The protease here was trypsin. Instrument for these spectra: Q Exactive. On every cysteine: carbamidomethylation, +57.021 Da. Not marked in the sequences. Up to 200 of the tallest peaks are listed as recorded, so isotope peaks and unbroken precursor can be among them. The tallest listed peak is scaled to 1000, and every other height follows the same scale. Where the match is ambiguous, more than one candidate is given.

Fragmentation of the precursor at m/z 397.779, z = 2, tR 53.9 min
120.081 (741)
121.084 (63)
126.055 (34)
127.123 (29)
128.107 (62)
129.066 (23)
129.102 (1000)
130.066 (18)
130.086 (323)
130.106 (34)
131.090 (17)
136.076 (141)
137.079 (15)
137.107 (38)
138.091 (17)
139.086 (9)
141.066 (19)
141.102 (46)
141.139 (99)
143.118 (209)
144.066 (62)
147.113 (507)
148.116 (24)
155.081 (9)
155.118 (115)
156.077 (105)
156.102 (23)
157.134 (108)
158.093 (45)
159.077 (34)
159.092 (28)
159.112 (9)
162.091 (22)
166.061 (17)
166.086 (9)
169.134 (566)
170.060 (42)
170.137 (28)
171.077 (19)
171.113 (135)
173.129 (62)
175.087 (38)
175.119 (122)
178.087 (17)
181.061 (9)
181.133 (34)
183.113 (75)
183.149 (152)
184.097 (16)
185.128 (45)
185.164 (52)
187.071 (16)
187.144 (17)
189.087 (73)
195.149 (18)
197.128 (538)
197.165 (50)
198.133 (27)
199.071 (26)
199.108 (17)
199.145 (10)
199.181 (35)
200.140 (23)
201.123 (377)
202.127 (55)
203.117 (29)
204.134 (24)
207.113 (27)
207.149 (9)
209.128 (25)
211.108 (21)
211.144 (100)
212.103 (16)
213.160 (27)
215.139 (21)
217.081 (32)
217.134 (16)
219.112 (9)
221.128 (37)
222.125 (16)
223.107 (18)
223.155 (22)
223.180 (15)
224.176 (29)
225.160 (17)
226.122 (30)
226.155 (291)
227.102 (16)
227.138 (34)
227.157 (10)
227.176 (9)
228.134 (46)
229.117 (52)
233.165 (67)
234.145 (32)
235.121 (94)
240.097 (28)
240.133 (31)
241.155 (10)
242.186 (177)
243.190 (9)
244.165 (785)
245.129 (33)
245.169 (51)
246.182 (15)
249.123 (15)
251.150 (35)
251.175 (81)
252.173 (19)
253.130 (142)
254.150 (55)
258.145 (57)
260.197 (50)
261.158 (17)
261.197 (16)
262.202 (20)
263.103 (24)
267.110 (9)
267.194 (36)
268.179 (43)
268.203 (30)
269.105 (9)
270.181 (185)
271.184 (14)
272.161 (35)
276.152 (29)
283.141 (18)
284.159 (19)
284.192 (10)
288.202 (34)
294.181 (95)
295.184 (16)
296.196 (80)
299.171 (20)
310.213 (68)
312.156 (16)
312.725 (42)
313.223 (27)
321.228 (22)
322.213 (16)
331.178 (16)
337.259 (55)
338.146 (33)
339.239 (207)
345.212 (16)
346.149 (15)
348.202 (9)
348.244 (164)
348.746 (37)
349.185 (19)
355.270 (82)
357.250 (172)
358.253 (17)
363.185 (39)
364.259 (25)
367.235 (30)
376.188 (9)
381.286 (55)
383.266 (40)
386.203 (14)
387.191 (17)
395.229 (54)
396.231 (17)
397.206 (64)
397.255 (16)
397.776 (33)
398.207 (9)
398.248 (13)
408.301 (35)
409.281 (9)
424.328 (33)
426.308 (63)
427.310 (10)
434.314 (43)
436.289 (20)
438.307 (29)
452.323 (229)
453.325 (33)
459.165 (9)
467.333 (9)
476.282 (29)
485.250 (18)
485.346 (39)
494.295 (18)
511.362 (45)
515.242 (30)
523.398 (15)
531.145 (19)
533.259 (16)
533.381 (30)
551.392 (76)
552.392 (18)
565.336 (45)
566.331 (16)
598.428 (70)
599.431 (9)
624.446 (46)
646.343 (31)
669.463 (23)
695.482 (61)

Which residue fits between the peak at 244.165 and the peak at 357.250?
The peaks are 113.085 apart, matching leucine or isoleucine (L/I) with residue mass 113.084.

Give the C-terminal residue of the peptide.
Lysine (K)

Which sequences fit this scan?
VLPKLPK 99%

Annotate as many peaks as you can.
| m/z | ion |
|---|---|
| 147.113 | y1 |
| 244.165 | y2 |
| 357.250 | y3 |
| 485.346 | y4 |
| 695.482 | y6 |
| 348.244 | y6^2 |
| 213.160 | b2 |
| 310.213 | b3 |
| 438.307 | b4 |
| 551.392 | b5 |
| 129.102 | y1-H2O |
| 130.086 | y1-NH3 |
| 226.155 | y2-H2O |
| 227.138 | y2-NH3 |
| 339.239 | y3-H2O |
| 467.333 | y4-H2O |
| 195.149 | b2-H2O |
| 211.144 | b4-NH3^2 |
| 533.381 | b5-H2O |
| 267.194 | b5-H2O^2 |
| 185.164 | a2 |
| 523.398 | a5 |
| 397.776 | precursor^2 |
| 436.289 | PKLP internal |
| 452.323 | LPKL internal |
| 130.106 | y1-H2O iso1 |
| 131.090 | y1-NH3 iso1 |
| 148.116 | y1 iso1 |
| 227.157 | y2-H2O iso1 |
| 245.169 | y2 iso1 |
| 348.746 | y6^2 iso1 |
| 358.253 | y3 iso1 |
| 453.325 | LPKL internal iso1 |
| 552.392 | b5 iso1 |